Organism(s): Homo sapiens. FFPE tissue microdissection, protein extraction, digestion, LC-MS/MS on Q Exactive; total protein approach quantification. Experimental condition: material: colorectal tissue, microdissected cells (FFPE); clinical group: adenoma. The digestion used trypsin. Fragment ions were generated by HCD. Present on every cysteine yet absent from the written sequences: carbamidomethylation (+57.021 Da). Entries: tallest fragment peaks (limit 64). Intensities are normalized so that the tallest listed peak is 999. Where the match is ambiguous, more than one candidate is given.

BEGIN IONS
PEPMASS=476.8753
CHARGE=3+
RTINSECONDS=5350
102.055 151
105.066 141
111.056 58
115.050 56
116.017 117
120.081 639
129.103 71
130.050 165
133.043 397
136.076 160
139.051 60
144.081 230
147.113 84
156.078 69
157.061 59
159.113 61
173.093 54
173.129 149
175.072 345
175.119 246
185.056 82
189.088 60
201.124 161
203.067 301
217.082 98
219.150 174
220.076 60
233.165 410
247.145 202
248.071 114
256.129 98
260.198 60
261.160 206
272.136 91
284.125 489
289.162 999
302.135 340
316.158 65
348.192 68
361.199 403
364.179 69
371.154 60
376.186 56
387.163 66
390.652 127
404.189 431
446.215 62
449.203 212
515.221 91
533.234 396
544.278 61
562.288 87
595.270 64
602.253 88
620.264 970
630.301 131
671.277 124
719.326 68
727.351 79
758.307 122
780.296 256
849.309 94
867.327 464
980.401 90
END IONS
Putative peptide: DSVFLSCSEDNR
Match confidence: secure
Elemental formula: C57H89N17O24S
Calculated monoisotopic mass: 1427.5987 Da
Mass error: +3.7 ppm
Matched intensity: 76%
Bonds covered: 10 of 11
Order not fixed by the main ion series: D1-S2
Marked peaks: immonium E (102.055), immonium F (120.081), immonium C(cam) (133.043), int(LS-CO) (173.129), a2 (175.072), y1 (175.119), b2-H2O (185.056), int(SE-CO) (189.088), int(LS) (201.124), b2 (203.067), int(SE) (217.082), int(VF-CO) (219.150), int(SC-CO) (220.076), int(FL-CO) (233.165), int(VF) (247.145), int(SC) (248.071), int(FL) (261.160), y2-NH3 (272.136), b3-H2O (284.125), y2 (289.162), b3 (302.135), int(FLS) (348.192), y3-NH3 (387.163), y6++ (390.652), y3 (404.189), b4 (449.203), y4-H2O (515.221), y4 (533.234), b5-H2O (544.278), b5 (562.288), y5-H2O (602.253), y5 (620.264), y6 (780.296), y7-H2O (849.309), y7 (867.327)